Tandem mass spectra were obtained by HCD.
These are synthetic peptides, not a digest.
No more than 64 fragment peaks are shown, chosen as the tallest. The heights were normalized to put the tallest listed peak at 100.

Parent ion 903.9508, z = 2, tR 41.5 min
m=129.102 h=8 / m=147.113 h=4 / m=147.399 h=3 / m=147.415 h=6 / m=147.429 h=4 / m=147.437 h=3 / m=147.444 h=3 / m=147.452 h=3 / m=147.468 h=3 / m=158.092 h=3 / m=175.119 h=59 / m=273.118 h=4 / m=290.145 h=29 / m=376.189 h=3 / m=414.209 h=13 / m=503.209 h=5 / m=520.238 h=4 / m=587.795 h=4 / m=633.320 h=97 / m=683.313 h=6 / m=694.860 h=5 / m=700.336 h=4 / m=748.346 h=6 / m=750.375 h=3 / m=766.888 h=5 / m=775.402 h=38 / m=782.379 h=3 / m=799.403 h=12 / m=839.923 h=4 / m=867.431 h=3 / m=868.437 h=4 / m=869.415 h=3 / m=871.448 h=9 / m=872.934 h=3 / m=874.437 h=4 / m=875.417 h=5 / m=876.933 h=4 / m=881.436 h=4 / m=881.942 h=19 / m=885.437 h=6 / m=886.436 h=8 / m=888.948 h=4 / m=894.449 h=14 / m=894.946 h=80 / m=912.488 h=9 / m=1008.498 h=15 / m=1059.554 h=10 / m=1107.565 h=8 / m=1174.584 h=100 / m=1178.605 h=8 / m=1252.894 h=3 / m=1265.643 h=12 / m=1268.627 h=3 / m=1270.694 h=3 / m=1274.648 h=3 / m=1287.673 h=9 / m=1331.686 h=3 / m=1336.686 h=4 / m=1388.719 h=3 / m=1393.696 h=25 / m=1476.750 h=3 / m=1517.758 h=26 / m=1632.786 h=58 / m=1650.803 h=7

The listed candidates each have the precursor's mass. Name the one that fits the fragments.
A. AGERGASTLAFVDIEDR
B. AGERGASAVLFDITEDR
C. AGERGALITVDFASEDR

The peptide is AGERGASAVLFDITEDR (B).

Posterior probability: 99%
Fragment assignments:
m/z 158.092: y1-NH3+
m/z 175.119: y1+
m/z 273.118: y2-NH3+
m/z 290.145: y2+
m/z 376.189: internal LFD
m/z 414.209: b4+
m/z 503.209: y4-NH3+
m/z 520.238: y4+
m/z 587.795: b12++
m/z 633.320: y5+
m/z 683.313: b8-NH3+
m/z 694.860: b14++
m/z 700.336: b8+
m/z 748.346: y6+
m/z 750.375: b15-H2O++
m/z 766.888: y14-NH3++
m/z 775.402: y14++
m/z 782.379: b9-NH3+
m/z 799.403: b9+
m/z 839.923: y15++
m/z 868.437: y16++
m/z 894.946: precursor-H2O++
m/z 912.488: b10+
m/z 1008.498: y8+
m/z 1059.554: b11+
m/z 1107.565: y9+
m/z 1174.584: b12+
m/z 1178.605: y10+
m/z 1265.643: y11+
m/z 1287.673: b13+
m/z 1388.719: b14+
m/z 1393.696: y13+
m/z 1517.758: b15+
m/z 1632.786: b16+